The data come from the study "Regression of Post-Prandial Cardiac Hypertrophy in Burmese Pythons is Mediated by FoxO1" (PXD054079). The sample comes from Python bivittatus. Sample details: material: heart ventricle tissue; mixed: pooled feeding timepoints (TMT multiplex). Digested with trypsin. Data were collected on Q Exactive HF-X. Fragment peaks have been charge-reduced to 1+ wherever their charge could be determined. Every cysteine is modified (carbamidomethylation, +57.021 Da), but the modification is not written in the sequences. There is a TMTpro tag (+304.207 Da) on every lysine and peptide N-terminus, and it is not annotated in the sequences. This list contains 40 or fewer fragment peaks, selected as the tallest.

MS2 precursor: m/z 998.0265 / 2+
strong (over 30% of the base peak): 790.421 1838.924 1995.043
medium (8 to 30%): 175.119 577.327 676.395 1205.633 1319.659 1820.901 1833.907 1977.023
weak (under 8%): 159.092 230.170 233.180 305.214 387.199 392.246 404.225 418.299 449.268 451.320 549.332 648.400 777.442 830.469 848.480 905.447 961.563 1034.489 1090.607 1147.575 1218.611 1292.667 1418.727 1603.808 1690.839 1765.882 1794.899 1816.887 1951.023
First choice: SGQVTALEDSWITQR
Reliability: 99%
Formula: C80[13C]7H140N22[15N]2O29 | Monoisotopic mass: 1994.0394 Da | Error: -0.5 ppm | Explained intensity: 67% | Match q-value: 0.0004 | Source protein: N(6)-L-threonylcarbamoyladenine synthase (OSGEP, A0A9F2R7L9) | Protein's organism: Python bivittatus
Peak annotations: [(159.092, "W immonium"), (175.119, "y1"), (305.214, "cleaved tag"), (387.199, "y3-NH3"), (392.246, "b1"), (404.225, "y3"), (449.268, "b2"), (549.332, "a3"), (577.327, "b3"), (648.400, "a4"), (676.395, "b4"), (777.442, "b5"), (790.421, "y6"), (830.469, "b6-H2O"), (848.480, "b6"), (905.447, "y7"), (961.563, "b7"), (1034.489, "y8"), (1090.607, "b8"), (1147.575, "y9"), (1205.633, "b9"), (1218.611, "y10"), (1292.667, "b10"), (1319.659, "y11"), (1418.727, "y12"), (1603.808, "y14"), (1995.043, "precursor")]